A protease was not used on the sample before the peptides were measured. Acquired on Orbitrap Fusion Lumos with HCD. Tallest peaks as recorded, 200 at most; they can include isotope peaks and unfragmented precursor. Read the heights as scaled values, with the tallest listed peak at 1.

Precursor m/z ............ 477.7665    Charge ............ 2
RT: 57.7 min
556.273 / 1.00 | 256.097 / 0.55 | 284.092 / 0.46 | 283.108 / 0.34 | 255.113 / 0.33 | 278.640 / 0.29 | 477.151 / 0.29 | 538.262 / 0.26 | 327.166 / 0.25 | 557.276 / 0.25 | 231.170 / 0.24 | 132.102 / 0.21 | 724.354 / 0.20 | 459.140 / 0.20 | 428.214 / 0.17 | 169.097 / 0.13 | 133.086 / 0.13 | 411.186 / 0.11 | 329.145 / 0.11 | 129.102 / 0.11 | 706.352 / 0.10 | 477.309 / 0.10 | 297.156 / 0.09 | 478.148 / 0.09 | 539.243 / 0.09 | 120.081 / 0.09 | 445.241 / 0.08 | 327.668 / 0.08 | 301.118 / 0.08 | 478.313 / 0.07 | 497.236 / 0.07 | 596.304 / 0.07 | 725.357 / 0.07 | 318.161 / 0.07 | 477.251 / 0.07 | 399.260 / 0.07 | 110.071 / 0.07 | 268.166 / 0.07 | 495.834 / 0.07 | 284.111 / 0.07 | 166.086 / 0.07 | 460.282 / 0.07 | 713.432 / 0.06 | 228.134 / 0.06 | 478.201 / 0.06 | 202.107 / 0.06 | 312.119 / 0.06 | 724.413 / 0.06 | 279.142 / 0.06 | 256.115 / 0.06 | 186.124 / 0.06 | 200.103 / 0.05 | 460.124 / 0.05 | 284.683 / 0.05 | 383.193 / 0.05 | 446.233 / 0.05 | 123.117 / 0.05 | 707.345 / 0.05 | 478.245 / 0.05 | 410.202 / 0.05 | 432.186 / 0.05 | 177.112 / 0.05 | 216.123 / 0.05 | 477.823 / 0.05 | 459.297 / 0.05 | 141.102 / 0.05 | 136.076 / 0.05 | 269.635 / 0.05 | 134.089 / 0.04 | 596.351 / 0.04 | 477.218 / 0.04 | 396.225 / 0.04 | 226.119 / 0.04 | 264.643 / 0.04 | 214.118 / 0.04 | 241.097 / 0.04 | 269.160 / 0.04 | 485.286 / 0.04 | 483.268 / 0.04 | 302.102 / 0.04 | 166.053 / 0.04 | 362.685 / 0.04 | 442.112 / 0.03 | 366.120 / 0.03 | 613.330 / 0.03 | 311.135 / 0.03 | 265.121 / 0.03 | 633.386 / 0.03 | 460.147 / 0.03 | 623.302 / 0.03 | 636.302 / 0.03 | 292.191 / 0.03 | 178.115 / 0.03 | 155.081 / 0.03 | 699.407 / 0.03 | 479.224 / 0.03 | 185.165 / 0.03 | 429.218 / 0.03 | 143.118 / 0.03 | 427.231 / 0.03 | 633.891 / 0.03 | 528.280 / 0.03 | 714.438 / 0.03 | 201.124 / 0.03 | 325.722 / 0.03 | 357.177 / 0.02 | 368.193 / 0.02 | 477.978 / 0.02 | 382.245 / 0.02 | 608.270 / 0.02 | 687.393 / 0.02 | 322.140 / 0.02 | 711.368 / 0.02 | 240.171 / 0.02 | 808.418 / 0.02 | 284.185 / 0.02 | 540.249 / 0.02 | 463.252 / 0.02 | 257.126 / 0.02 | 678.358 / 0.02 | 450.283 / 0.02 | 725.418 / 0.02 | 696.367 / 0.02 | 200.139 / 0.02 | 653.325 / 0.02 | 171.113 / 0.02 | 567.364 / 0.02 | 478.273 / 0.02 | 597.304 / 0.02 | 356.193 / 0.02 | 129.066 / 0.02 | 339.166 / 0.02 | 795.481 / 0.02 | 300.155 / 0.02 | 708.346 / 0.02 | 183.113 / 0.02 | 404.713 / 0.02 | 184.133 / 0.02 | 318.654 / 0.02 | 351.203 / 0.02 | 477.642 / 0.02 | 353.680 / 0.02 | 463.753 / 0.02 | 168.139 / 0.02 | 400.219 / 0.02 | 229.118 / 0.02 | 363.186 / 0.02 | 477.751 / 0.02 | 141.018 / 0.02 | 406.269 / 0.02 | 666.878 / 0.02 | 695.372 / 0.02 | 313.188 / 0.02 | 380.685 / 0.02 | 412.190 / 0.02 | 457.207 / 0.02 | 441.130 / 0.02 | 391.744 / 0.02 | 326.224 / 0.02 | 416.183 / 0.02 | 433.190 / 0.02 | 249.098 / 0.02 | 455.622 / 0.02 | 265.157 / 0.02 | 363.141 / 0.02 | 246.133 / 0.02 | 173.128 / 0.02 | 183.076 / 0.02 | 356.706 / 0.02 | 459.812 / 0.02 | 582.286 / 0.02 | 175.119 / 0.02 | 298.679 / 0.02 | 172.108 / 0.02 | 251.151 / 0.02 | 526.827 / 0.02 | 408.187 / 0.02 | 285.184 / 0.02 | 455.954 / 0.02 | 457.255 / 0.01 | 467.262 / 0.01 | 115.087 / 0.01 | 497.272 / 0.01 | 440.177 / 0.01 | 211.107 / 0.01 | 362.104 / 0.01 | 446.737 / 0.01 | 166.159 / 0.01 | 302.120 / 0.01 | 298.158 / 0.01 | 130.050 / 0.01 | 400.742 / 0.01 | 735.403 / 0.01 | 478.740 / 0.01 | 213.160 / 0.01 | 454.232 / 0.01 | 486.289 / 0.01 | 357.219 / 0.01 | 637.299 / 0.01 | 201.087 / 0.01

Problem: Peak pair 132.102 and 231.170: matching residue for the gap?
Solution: The step is 99.068; valine (V) has residue mass 99.068 and matches it.

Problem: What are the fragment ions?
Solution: y1 +L (132.102), y2 +V (231.170), y4 +PA (399.260), b2 +QA (200.103), b3 +E (329.145), b4 +V (428.214), b5 +Q (556.273), b6 +P (653.325), y2-18 (213.160), b2-17 (183.076), b3-18 (311.135), b3-17 (312.119), b4-18 (410.202), b4-17 (411.186), b5-18 (538.262), b5-17 (539.243), b6-17 (636.302), b7-18 (706.352), a2 (172.108), a4 (400.219), a5 (528.280), internal PAV (268.166), internal QPA (297.156), internal AEV (300.155), internal EVQ-18 (339.166), internal EVQ (357.177), internal VQPA (396.225), internal EVQP (454.232), internal QPA iso1 (298.158), b4-17 iso1 (412.190), b4 iso1 (429.218), b5-17 iso1 (540.249), b5 iso1 (557.276), b6-17 iso1 (637.299)

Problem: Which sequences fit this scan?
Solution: QAEVQPAVL
ID confidence: almost certain, 99%

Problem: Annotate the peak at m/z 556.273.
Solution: m/z 556.273: b5, the first 5 residues (QAEVQ), charge 1+.

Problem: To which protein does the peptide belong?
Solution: StAR-related lipid transfer protein 8 (STARD8, Q92502), residues 377 to 385.

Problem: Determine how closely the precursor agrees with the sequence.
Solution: The theoretical m/z is 477.7664, which gives an error of +0.3 ppm.

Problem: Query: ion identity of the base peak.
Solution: m/z 556.273: b5, the first 5 residues (QAEVQ), charge 1+.